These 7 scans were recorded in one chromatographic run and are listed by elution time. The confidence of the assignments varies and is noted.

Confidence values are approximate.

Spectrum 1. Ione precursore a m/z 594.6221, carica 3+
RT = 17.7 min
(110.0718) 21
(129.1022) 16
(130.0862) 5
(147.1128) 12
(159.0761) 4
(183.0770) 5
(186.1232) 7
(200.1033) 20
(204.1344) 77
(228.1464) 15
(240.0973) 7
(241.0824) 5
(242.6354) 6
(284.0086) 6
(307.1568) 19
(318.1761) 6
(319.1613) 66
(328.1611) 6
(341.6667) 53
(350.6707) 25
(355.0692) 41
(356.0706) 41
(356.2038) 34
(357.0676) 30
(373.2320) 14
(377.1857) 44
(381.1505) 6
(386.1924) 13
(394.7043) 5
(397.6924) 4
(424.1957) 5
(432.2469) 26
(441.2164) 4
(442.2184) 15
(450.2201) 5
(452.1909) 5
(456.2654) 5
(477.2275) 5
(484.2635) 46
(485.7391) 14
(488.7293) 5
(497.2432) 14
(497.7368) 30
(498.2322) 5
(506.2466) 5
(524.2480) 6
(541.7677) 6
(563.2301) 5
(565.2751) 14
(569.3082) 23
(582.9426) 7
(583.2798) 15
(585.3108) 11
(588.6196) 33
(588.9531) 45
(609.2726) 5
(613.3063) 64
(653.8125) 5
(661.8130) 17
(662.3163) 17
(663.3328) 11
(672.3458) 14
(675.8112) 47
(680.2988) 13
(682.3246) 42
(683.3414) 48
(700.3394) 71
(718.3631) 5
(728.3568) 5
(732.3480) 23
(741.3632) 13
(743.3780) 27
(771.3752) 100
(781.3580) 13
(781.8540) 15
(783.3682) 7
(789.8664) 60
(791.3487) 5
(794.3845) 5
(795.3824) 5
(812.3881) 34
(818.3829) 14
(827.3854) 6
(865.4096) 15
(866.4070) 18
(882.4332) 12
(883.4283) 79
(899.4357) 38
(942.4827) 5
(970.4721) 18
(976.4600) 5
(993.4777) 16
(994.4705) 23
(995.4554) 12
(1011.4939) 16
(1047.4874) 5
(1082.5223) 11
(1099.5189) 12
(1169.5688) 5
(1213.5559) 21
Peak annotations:
ion	m/z
H immonium	110.0718
y1-H2O	129.1022
y1-NH3	130.0862
y1	147.1128
int. SA	159.0761
y2-H2O	186.1232
int. AQ	200.1033
y2	204.1344
b2	228.1464
b4(2+)	242.6354
b5(2+)	307.1568
y3	319.1613
int. AQQ	328.1611
b6-H2O(2+)	341.6667
b6(2+)	350.6707
b3	356.2038
b7-H2O(2+)	377.1857
int. ENH	381.1505
b7(2+)	386.1924
y7-H2O(2+)	397.6924
y4	432.2469
b8-H2O(2+)	441.2164
y8(2+)	442.2184
b8(2+)	450.2201
int. AENH	452.1909
a4	456.2654
b9-NH3(2+)	477.2275
b4	484.2635
b9(2+)	485.7391
y9-H2O(2+)	497.2432
y9-NH3(2+)	497.7368
y9(2+)	506.2466
y10(2+)	541.7677
y5	569.3082
a5	585.3108
prec-H2O(3+)	588.6196
prec-NH3(3+)	588.9531
b5	613.3063
a6	672.3458
b12(2+)	675.8112
b6-H2O	682.3246
y6	683.3414
b6	700.3394
b13(2+)	732.3480
a7	743.3780
b7	771.3752
b14-NH3(2+)	781.3580
b14-NH3(2+)+i	781.8540
b14(2+)	789.8664
y7-H2O	794.3845
y7-H2O+i	795.3824
y7	812.3881
b15(2+)	818.3829
y8-H2O	865.4096
y8-NH3	866.4070
y8	883.4283
b8	899.4357
a9	942.4827
b9	970.4721
y9-H2O	993.4777
y9-NH3	994.4705
y9	1011.4939
y10	1082.5223
b10	1099.5189
y11	1169.5688
b11	1213.5559
Potential peptides:
  RAQQESAQAENHLN(deam)GK, near certain
Modified residues: deamidation on N14; Precursor error: -0.4 ppm; Neutral mass: 1780.844 Da

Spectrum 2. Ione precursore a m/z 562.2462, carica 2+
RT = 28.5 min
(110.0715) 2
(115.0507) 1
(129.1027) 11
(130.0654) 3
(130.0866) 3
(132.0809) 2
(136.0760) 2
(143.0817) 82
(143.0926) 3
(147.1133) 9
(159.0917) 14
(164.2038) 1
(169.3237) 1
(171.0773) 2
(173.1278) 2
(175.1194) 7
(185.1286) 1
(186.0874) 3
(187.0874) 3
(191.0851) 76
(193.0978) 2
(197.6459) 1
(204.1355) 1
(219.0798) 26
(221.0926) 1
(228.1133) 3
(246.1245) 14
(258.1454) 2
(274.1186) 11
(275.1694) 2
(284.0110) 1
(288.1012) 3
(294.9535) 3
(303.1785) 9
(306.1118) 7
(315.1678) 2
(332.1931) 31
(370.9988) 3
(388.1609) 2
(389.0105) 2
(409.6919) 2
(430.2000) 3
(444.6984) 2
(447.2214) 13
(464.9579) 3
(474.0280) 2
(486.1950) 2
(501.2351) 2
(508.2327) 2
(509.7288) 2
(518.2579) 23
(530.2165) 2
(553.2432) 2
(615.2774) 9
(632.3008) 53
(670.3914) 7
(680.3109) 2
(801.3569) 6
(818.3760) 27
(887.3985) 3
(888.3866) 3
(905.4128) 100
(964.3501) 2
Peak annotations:
ion	m/z
y1-H2O	129.1027
y1-NH3	130.0866
y1	147.1133
W immonium	159.0917
int. NA	186.0874
a2	191.0851
b2	219.0798
int. SW-CO	246.1245
y2-NH3	258.1454
int. SW	274.1186
y2	275.1694
b3-H2O	288.1012
b3	306.1118
y3-NH3	315.1678
y3	332.1931
int. SWN	388.1609
y7(2+)	409.6919
y8-NH3(2+)	444.6984
y4	447.2214
y5-NH3	501.2351
y9-H2O(2+)	509.7288
y5	518.2579
prec-H2O(2+)	553.2432
y6-NH3	615.2774
y6	632.3008
y7-NH3	801.3569
y7	818.3760
y8-H2O	887.3985
y8-NH3	888.3866
y8	905.4128
Potential peptides:
  SMSWNADGQK, near certain
Modified residues: none; Precursor error: +1.3 ppm; Neutral mass: 1122.478 Da

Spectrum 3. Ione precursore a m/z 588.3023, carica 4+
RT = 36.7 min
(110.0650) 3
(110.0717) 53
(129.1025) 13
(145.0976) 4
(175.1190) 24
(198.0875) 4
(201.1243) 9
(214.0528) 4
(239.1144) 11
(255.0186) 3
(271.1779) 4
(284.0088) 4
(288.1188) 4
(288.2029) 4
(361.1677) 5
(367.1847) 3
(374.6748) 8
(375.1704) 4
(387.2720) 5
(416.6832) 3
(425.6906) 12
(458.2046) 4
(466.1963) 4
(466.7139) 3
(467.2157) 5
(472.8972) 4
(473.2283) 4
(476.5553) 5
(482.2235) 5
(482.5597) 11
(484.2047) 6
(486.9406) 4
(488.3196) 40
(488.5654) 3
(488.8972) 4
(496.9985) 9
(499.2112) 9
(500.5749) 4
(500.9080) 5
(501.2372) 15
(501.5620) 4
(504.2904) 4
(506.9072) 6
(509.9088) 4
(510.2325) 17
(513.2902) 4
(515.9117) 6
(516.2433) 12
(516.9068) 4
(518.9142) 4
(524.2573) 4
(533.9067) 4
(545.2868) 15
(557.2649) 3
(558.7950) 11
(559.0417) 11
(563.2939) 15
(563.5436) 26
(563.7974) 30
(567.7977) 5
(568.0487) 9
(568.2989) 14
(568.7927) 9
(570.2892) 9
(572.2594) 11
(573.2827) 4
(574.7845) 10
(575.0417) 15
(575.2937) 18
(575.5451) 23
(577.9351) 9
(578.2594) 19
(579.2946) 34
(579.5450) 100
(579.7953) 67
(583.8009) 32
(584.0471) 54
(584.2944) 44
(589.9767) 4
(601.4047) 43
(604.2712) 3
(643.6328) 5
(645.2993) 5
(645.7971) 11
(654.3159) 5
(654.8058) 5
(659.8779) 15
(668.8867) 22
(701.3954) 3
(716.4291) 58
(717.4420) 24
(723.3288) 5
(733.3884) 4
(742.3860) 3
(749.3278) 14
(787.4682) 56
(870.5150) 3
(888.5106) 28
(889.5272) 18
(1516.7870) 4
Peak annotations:
ion	m/z
H immonium	110.0717
y1	175.1190
int. TV	201.1243
int. HT	239.1144
y2-NH3	271.1779
int. TAD	288.1188
y2	288.2029
b6-H2O(2+)	374.6748
y3	387.2720
b7-NH3(2+)	425.6906
b4-NH3	484.2047
y4	488.3196
b8-NH3(2+)	499.2112
y9-H2O(2+)	504.2904
y9(2+)	513.2902
prec-H2O(4+)	583.8009
prec-NH3(4+)	584.0471
prec-NH3(4+)+i	584.2944
y5	601.4047
b10-NH3(2+)	604.2712
b11-NH3(2+)	654.8058
y12-H2O(2+)	659.8779
y12(2+)	668.8867
y6	716.4291
b12-NH3(2+)	723.3288
y13-H2O(2+)	733.3884
b6-NH3	749.3278
y7	787.4682
y8	888.5106
Potential peptides:
  QDKEQHTM(ox)PLTHTADITVLR, near certain
Modified residues: oxidation on M8; Precursor error: +2.3 ppm; Neutral mass: 2349.180 Da

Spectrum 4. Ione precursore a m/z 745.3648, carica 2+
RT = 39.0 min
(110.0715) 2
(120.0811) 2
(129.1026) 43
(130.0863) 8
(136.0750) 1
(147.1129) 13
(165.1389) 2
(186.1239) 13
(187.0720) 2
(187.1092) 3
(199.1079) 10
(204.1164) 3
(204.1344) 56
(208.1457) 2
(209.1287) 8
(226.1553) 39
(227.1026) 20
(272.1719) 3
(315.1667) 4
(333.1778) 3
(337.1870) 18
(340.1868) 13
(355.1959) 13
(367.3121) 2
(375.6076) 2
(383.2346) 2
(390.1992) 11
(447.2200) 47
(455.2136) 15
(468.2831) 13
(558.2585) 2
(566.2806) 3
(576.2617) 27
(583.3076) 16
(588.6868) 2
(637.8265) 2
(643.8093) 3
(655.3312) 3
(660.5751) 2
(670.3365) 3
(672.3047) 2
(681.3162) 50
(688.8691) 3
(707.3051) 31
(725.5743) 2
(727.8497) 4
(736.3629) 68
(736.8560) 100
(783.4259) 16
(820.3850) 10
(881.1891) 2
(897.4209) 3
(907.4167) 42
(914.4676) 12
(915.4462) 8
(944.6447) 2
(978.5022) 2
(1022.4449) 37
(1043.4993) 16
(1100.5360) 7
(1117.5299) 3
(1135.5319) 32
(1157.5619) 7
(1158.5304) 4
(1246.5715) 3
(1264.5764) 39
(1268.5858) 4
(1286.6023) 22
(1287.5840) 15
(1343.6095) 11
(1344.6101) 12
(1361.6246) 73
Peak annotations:
ion	m/z
y1-H2O	129.1026
y1-NH3	130.0863
y1	147.1129
y2-H2O	186.1239
int. EG	187.0720
y2-NH3	187.1092
int. PE-CO	199.1079
y2	204.1344
b2-H2O	208.1457
b2-NH3	209.1287
b2	226.1553
int. PE	227.1026
y3-H2O	315.1667
y3	333.1778
b3-H2O	337.1870
int. PEL	340.1868
b3	355.1959
y4	390.1992
y5	447.2200
int. PELD	455.2136
b4	468.2831
y6-H2O	558.2585
b5-NH3	566.2806
y6	576.2617
b5	583.3076
b12(2+)	643.8093
int. PELDSL	655.3312
b6	670.3365
b13(2+)	672.3047
y13(2+)	681.3162
y7	707.3051
prec-H2O(2+)	736.3629
prec-NH3(2+)	736.8560
b7	783.4259
y8	820.3850
y9	907.4167
b8	914.4676
y10	1022.4449
b9	1043.4993
b10	1100.5360
y11-H2O	1117.5299
y11	1135.5319
b11	1157.5619
y12-H2O	1246.5715
y12	1264.5764
b12-H2O	1268.5858
b12	1286.6023
b13	1343.6095
y13-NH3	1344.6101
y13	1361.6246
Potential peptides:
  KPELDSLMEGGEGK, near certain
Modified residues: none; Precursor error: +1.4 ppm; Neutral mass: 1488.715 Da

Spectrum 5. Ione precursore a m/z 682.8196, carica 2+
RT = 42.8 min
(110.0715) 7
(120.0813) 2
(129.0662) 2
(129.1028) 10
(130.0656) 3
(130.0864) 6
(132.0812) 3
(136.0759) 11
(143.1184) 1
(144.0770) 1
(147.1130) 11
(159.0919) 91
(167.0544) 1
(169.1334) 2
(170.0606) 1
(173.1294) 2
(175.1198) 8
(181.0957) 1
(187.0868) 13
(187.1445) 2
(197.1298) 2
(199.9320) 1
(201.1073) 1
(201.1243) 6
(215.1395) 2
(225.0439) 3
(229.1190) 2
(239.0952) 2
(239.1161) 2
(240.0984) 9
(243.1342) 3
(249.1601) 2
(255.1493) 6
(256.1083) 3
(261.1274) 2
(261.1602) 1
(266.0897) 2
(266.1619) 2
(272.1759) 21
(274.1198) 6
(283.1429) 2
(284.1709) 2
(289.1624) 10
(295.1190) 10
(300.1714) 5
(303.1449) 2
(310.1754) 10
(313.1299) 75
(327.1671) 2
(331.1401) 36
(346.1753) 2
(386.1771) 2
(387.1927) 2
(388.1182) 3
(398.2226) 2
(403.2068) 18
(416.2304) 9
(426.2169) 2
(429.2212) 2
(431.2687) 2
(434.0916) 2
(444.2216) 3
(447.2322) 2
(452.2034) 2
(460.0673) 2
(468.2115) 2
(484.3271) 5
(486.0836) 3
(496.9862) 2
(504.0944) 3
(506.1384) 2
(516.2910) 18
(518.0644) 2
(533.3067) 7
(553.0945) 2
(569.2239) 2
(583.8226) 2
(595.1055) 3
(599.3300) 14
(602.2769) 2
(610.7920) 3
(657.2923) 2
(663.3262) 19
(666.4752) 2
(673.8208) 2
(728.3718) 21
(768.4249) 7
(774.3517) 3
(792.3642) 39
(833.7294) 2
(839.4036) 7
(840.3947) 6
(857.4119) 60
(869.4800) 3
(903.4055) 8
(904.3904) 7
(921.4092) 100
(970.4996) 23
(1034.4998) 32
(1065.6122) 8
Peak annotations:
ion	m/z
W immonium	159.0919
y1	175.1198
int. IE-CO	215.1395
int. IE	243.1342
int. SW-H2O	256.1083
int. M(ox)I	261.1274
int. WI-CO	272.1759
int. SW	274.1198
y2	289.1624
int. WI	300.1714
a3	303.1449
b3-H2O	313.1299
b3	331.1401
y3-NH3	386.1771
y3	403.2068
a4	416.2304
b4-H2O	426.2169
b4	444.2216
y7-H2O(2+)	452.2034
y4	516.2910
y5-CH4SO	599.3300
y9-NH3(2+)	602.2769
y9(2+)	610.7920
y5	663.3262
prec-H2O(2+)	673.8208
y6-CH4SO	728.3718
y6-H2O	774.3517
y6	792.3642
y7-CH4SO	857.4119
y7-H2O	903.4055
y7-NH3	904.3904
y7	921.4092
y8-CH4SO	970.4996
y8	1034.4998
Potential peptides:
  GSWIEEM(ox)INNR, near certain
Modified residues: oxidation on M7; Precursor error: +4.1 ppm; Neutral mass: 1363.625 Da

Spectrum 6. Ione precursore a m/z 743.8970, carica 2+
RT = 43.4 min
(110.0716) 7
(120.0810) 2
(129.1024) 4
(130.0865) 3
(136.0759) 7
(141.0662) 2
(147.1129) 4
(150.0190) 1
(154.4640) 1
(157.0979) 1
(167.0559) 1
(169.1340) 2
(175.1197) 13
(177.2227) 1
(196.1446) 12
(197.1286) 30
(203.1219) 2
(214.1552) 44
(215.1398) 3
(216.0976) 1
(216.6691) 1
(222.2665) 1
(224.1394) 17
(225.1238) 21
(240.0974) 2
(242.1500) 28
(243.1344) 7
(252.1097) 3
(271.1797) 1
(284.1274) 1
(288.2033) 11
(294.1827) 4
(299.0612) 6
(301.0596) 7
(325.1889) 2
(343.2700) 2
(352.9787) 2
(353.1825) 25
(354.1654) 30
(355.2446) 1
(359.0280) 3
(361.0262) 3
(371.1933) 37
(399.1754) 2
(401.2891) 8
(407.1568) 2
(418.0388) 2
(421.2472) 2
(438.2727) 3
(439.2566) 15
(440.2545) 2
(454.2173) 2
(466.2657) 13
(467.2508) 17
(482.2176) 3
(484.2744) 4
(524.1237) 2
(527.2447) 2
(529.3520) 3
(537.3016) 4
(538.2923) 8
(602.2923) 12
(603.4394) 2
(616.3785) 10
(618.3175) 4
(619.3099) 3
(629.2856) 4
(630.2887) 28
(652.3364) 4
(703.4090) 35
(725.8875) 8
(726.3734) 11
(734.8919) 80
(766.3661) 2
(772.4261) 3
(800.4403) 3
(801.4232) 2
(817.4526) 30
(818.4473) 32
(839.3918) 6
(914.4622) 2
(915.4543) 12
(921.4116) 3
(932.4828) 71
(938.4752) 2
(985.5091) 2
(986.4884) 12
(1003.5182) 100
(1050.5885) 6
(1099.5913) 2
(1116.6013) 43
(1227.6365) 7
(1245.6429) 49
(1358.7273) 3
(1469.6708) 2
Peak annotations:
ion	m/z
y1	175.1197
a2	214.1552
int. LE-CO	215.1398
int. SQ	216.0976
b2-H2O	224.1394
b2-NH3	225.1238
b2	242.1500
int. LE	243.1344
y2-NH3	271.1797
y2	288.2033
b3-H2O	353.1825
b3-NH3	354.1654
b3	371.1933
y3	401.2891
b4-H2O	466.2657
b4-NH3	467.2508
b4	484.2744
y4	529.3520
b5-H2O	537.3016
b5-NH3	538.2923
y5	616.3785
b6-NH3	652.3364
y6	703.4090
prec-H2O(2+)	734.8919
b7-H2O	766.3661
y8-H2O	914.4622
y8-NH3	915.4543
y8	932.4828
y9-H2O	985.5091
y9-NH3	986.4884
y9	1003.5182
y10	1116.6013
y11-H2O	1227.6365
y11	1245.6429
y12	1358.7273
Potential peptides:
  QLEIANN(deam)SSQILR, toss-up
  QLEIAN(deam)NSSQILR, toss-up
The peaks do not settle the modification site.
Neutral mass: 1485.779 Da

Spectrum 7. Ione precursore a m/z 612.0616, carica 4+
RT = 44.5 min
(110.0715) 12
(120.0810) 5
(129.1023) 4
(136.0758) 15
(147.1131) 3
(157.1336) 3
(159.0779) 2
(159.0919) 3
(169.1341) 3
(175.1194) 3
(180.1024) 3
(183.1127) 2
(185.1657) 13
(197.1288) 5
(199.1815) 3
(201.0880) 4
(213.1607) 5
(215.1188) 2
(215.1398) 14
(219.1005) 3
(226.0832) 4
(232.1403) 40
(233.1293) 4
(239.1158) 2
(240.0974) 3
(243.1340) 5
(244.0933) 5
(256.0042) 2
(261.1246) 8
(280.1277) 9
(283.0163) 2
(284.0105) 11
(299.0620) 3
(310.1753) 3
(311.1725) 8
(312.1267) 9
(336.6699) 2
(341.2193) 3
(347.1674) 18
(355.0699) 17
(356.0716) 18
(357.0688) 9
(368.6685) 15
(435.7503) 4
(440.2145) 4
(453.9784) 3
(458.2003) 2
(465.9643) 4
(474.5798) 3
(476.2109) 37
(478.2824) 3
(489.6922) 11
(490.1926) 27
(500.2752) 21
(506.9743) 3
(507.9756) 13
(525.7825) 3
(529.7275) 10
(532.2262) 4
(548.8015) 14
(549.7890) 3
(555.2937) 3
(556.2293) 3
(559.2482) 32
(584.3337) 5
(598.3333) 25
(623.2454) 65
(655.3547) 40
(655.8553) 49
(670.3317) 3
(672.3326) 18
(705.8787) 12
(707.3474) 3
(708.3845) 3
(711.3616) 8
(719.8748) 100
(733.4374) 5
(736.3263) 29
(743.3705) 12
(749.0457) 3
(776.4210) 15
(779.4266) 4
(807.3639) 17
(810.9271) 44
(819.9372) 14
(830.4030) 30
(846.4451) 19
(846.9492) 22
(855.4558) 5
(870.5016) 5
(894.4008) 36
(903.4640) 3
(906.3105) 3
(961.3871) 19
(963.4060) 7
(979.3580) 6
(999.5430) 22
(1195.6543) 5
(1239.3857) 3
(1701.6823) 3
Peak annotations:
ion	m/z
H immonium	110.0715
int. SA	159.0779
int. PV-CO	169.1341
y1	175.1194
a2	185.1657
int. PV	197.1288
b2	213.1607
int. EL-CO	215.1398
int. NE-H2O	226.0832
y2	232.1403
int. EL	243.1340
int. NE	244.0933
y5-CH4SO(2+)	280.1277
int. PVN	311.1725
y5(2+)	312.1267
y6-CH4SO(2+)	336.6699
b3	341.2193
y3	347.1674
y6(2+)	368.6685
b8(2+)	435.7503
int. EPVN	440.2145
y4-H2O	458.2003
y4	476.2109
b4	478.2824
b9(2+)	500.2752
b10(2+)	548.8015
y5-CH4SO	559.2482
b11(2+)	598.3333
y5	623.2454
b12(2+)	655.3547
b12(2+)+i	655.8553
y6-CH4SO	672.3326
b13-NH3(2+)	711.3616
b13(2+)	719.8748
b7	733.4374
y6	736.3263
y7-CH4SO	743.3705
b14(2+)	776.4210
y7	807.3639
b15-H2O(2+)	810.9271
b15(2+)	819.9372
y8-CH4SO	830.4030
b16-H2O(2+)	846.4451
b16-NH3(2+)	846.9492
b16(2+)	855.4558
b8	870.5016
y8	894.4008
b9	999.5430
b11	1195.6543
Potential peptides:
  VLQHALAHEPVNELSALM(ox)EDGR, near certain
Modified residues: oxidation on M18; Precursor error: +2.2 ppm; Neutral mass: 2444.217 Da

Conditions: The sample analysed here came from Homo sapiens. Cleavage enzyme: trypsin. Fragmentation type: HCD.